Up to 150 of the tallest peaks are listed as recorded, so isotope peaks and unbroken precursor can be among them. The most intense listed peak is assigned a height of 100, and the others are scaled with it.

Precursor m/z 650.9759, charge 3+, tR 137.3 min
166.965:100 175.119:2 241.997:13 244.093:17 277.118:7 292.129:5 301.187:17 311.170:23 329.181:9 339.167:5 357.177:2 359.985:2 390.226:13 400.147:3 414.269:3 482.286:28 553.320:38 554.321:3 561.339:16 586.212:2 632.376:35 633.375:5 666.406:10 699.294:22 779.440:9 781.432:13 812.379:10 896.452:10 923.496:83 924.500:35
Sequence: MMHADLIDQDDLAGHLR (99%)
Modified residues: none; Molecular formula: C81H131N25O27S2; Monoisotopic mass: 1949.9088 Da; Precursor error: -1.5 ppm; Bond coverage: 10 of 16; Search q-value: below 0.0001; Protein match: Uncharacterized protein (PP_0299, Q88R35); Position in protein: 68-84; Protein's organism: Pseudomonas putida
Peak annotations:
- y1, 175.119
- int(IDQ), 357.177
- b3, 400.147
- y4, 482.286
- y5, 553.320
- y5 iso1, 554.321
- b5, 586.212
- y6, 666.406
- b6, 699.294
- y7, 781.432
- b7, 812.379
- y8, 896.452

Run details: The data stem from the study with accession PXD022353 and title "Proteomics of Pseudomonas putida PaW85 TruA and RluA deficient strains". The biological source of the sample is Pseudomonas putida KT2440. Sample details: strain: PaW85 (KT2440 isogenic); material: whole cells; genotype: wild type; medium: M9 glucose + casamino acids; time: mid-log phase. The digestion used trypsin. The mass spectrometer was LTQ Orbitrap XL.